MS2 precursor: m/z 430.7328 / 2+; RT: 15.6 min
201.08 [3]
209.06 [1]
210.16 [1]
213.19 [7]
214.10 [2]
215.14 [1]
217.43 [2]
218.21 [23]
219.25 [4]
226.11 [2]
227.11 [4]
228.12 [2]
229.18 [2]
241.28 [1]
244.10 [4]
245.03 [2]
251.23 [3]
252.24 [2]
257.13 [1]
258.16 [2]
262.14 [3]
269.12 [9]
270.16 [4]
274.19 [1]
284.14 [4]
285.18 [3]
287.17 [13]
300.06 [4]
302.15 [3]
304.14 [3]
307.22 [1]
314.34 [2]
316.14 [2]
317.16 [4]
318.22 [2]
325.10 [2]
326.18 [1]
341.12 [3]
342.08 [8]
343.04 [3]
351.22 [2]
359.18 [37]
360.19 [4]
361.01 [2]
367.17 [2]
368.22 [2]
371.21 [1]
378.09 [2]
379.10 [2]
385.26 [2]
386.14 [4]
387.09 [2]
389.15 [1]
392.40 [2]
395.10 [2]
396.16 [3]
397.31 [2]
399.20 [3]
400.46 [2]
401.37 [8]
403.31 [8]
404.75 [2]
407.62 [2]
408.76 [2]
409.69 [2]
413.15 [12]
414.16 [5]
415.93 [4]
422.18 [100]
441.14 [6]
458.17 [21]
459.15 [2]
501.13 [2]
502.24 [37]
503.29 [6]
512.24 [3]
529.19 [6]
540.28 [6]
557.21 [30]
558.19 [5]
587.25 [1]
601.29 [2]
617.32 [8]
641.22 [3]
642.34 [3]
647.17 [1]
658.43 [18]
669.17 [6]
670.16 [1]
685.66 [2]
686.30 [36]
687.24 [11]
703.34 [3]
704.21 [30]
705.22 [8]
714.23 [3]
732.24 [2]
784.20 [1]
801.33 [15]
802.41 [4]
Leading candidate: RSDVVER 99%
Modifications: none
Chemical formula: C34H61N13O13
Error: -0.2 ppm
Backbone bonds with an ion: 6 of 6
From protein: Uncharacterized protein YcbJ (ycbJ, P42242)
Position in protein: 58-64
Protein's organism: Bacillus subtilis
Neutral mass: 859.451 Da
Order not shown by the fragments: none
Assignments: b2-17 227.11, b2 244.10, y2-17 287.17, y2 304.14, b3-18 341.12, b3-17 342.08, b3 359.18, b3+i 360.19, y3-17 386.14, y3 403.31, b4-17 441.14, b4 458.17, b4+i 459.15, y4 502.24, y4+i 503.29, b5-17 540.28, b5 557.21, b5+i 558.19, y5 617.32, b6 686.30, y6 704.21, y6+i 705.22

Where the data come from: The sample was obtained from Bacillus subtilis subsp. subtilis NCIB 3610 = ATCC 6051 = DSM 10. Conditions of this sample: strain: NCIB 3610; material: pellicle biofilm cells; time: 28 h. Proteins were subjected to digestion with trypsin. The method of fragmentation was HCD. Fragment tolerance: 0.5 m/z.